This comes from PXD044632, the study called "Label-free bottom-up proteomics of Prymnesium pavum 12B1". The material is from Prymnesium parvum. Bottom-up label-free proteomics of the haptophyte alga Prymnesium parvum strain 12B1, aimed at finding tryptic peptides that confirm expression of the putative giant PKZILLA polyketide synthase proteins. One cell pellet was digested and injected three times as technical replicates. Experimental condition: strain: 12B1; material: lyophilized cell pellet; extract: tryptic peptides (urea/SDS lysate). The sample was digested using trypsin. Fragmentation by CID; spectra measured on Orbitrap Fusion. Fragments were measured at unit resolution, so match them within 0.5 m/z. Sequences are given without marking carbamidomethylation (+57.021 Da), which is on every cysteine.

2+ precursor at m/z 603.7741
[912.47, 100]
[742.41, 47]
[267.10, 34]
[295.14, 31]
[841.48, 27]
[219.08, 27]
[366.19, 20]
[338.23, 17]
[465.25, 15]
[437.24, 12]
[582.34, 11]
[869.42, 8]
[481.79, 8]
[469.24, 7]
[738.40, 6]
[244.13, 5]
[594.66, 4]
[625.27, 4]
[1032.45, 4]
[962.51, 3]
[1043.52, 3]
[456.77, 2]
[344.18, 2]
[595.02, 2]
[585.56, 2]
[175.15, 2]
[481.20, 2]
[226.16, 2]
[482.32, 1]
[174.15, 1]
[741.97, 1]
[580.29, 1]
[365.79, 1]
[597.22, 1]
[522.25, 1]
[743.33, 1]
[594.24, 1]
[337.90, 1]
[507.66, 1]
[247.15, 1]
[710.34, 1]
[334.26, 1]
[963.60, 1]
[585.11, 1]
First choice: YMAVCLMYR (prob. 0.99)
Elemental formula: C53H83N13O13S3; Matched intensity: 84%; Bonds covered: 8 of 8; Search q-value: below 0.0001; Measured neutral mass: 1205.534 Da
Annotated peaks:
ion	m/z
y1	175.15
a2	267.10
b2	295.14
y2 or a3	338.23
b3	366.19
a4	437.24
y7++	456.77
b4	465.25
y3	469.24
y4	582.34
precursor-H2O++	594.66
b5	625.27
b6	738.40
y5	742.41
y5 isotope	743.33
y6	841.48
b7	869.42
y7	912.47
b8	1032.45
y8	1043.52